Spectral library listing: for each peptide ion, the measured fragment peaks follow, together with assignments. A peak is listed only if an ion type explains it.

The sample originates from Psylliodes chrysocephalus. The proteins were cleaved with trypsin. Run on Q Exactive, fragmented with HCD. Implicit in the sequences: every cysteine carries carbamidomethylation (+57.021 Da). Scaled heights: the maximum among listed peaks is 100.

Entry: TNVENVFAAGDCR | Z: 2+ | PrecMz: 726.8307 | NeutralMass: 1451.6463
ProductMz  I(rel) (%) annotation
================================
216.098    100        b2
796.340    83         y7
335.149    49         y2
120.081    37         imm(F)
649.271    37         y6
1138.495   32         y10
1009.452   30         y9
315.166    28         b3
578.235    23         y5
895.409    18         y8
507.197    17         y4
343.160    16         internal NVE
229.119    15         internal VE
1237.562   12         y11
201.124    12         internal VE-CO
200.102    10         internal AAG
541.225    10         b5-NH3
175.119    10         y1
657.318    10         b6
244.092    9          internal EN
640.296    9          b6-NH3
444.208    8          b4
214.118    7          internal NV
186.125    7          internal NV-CO
558.252    6          b5
199.072    6          b2-NH3
129.066    6          internal AG
427.186    4          b4-NH3
Confidence: confident, 99%

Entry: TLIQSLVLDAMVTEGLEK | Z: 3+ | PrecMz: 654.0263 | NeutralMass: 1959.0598
ProductMz  I(rel) (%) annotation
================================
676.352    100        y6
775.421    68         y7
215.139    39         b2
446.261    35         y4
187.144    32         a2
906.463    30         y8
575.302    27         y5
1092.519   23         y10
755.461    22         b7
977.494    21         y9
656.388    20         b6
147.113    18         y1
638.387    17         b6-H2O
737.445    10         b7-H2O
197.129    10         b2-H2O
300.156    9          internal LDA
543.313    8          b5
Confidence: confident, 99%

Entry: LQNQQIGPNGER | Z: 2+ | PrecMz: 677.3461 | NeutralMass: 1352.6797
ProductMz  I(rel) (%) annotation
================================
629.301    100        y6
242.150    55         b2
1112.549   52         y10
870.440    36         y8
742.380    31         y7
484.249    16         b4
612.306    15         b5
998.487    15         y9
175.119    12         y1
243.109    10         internal QN
225.124    10         b2-NH3
371.166    9          internal QNQ
572.279    7          y5
356.192    7          b3
Confidence: confident, 99%

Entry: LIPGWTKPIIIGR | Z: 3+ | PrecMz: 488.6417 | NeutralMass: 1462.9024
ProductMz  I(rel) (%) annotation
================================
199.181    100        a2
668.446    98         y6
413.252    84         y11+++
619.373    83         y11++
570.849    43         y10++
159.092    39         imm(W)
227.176    32         b2
458.308    28         y4
345.224    25         y3
341.160    24         internal PGW
542.338    19         y9++
897.589    19         y8
442.206    18         internal PGWT
334.726    17         y6++
232.140    15         y2
796.540    14         y7
570.302    11         internal PGWTK
398.772    8          y7++
175.119    7          y1
Confidence: confident, 99%

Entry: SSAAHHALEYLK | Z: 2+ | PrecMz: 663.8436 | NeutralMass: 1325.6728
ProductMz  I(rel) (%) annotation
================================
147.113    100        y1
129.102    75         y1-H2O
873.481    63         y7
452.715    54         b9++
1067.483   47         b10
904.420    47         b9
505.774    46         y8++
110.071    46         imm(H)
136.076    44         imm(Y)
534.250    43         b10++
260.197    39         y2
130.087    35         y1-NH3
655.341    32         precursor-NH3++
654.839    32         precursor-H2O++
736.418    30         y6
454.203    30         b5
423.259    29         y3
246.109    27         b3
1010.538   25         y8
426.206    25         a5
591.262    24         b6
228.098    23         b3-H2O
576.808    14         y10++
1180.560   14         b11
209.103    14         internal AH
620.326    11         y11++
388.197    10         b8++
541.296    9          y9++
322.189    8          internal HAL
563.266    8          a6
317.143    7          b4
Confidence: confident, 99%